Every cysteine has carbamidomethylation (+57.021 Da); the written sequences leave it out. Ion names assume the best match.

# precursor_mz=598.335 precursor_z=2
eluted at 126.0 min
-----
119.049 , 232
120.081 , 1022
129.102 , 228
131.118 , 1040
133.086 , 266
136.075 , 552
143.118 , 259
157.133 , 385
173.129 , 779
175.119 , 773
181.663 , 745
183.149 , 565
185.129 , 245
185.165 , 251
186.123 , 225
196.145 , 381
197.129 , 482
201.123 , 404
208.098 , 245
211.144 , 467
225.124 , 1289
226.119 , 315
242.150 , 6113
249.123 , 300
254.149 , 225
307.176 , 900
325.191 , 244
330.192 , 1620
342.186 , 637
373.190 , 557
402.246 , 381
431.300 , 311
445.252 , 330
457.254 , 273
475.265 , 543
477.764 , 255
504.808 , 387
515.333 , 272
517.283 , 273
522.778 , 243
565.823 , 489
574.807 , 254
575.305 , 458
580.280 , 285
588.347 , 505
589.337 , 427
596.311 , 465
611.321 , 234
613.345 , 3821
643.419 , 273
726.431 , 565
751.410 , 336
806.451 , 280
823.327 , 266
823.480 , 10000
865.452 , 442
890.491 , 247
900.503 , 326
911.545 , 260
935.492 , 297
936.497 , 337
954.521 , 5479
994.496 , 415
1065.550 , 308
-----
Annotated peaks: 175.119 = y1 +R; 445.252 = y4 +AQA; 613.345 = y6 +PA; 307.176 = y6^2; 726.431 = y7 +L; 823.480 = y8 +P; 954.521 = y9 +M; 477.764 = y9^2; 242.150 = b2 +IQ; 373.190 = b3 +M; 596.311 = y6-NH3; 806.451 = y8-NH3; 1065.550 = y10-NH3; 225.124 = b2-NH3; 183.149 = int PL-CO; 211.144 = int PL; 342.186 = int MPL
Shortlist:
1. IQMPLPAAQAR (prob. 99%)
Modified residues: none; Elemental formula: C52H90N16O14S; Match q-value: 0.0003; Species: Mycobacterium tuberculosis; Measured neutral mass: 1194.655 Da

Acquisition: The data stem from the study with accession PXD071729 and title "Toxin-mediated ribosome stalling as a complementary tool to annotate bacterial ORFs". Sample organism: Mycobacterium tuberculosis H37Rv. The protease used was trypsin. Run on Orbitrap Eclipse.